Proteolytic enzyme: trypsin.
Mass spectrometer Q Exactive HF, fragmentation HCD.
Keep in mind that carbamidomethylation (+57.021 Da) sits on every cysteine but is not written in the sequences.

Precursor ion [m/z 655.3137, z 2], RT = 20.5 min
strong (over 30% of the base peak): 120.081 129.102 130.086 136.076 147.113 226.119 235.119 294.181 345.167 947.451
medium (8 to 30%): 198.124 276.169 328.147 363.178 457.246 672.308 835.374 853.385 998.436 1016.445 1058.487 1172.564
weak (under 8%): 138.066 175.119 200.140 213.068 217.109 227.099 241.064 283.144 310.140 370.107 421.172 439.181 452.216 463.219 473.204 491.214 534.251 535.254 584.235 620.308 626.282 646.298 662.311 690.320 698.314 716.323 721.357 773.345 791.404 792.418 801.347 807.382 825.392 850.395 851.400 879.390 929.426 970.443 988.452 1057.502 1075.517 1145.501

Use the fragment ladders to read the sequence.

The precursor, m/z 655.3137 with charge state 2+, has neutral mass 1308.613 Da.

y series, C-terminal residue first, counted from water plus a proton (19.018):
y1 147.113: +128.095 = K
y2 294.181: +147.068 = F
y3 457.246: +163.065 = Y
y4 620.308: +163.062 = Y
y5 721.357: +101.049 = T
y6 850.395: +129.038 = E
y7 947.451: +97.056 = P
y8 1075.517: +128.066 = Q
y9 1172.564: +97.047 = P
Subtract the last y ion from the whole peptide (MH+): 137.06 = H

b series, read from the N-terminus, beginning at a proton (1.007):
b2 235.119: +234.112 = a gap that could be A + Y, or F + S, or H + P
b3 363.178: +128.059 = Q
b(n) 690.320: +327.142 = an unassigned stretch
b(n) 853.385: +163.065 = Y
b(n) 1016.445: +163.060 = Y
The gap from the last b ion to the whole peptide (MH+, less water) is 275.16, which corresponds to a gap that could be F + K

Spectrum assigned to HPQPETYYFK (calc. 1308.614 Da).

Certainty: high, 99%
Interpreted peaks:
120.081 imm(F)
129.102 y1-H2O+
130.086 y1-NH3+
136.076 imm(Y)
147.113 y1+
198.124 PQ-CO internal
217.109 b2-H2O+
226.119 PQ internal
235.119 b2+
276.169 y2-H2O+
294.181 y2+
345.167 b3-H2O+
363.178 b3+
452.216 PQPE internal
457.246 y3+
491.214 PETY internal
620.308 y4+
672.308 b6-H2O+
690.320 b6+
716.323 PQPETY internal
721.357 y5+
801.347 PETYYF internal
825.392 a7+
835.374 b7-H2O+
850.395 y6+
851.400 y6+ M+1
853.385 b7+
947.451 y7+
988.452 a8+
998.436 b8-H2O+
1016.445 b8+
1057.502 y8-H2O+
1058.487 y8-NH3+
1075.517 y8+
1145.501 b9-H2O+
1172.564 y9+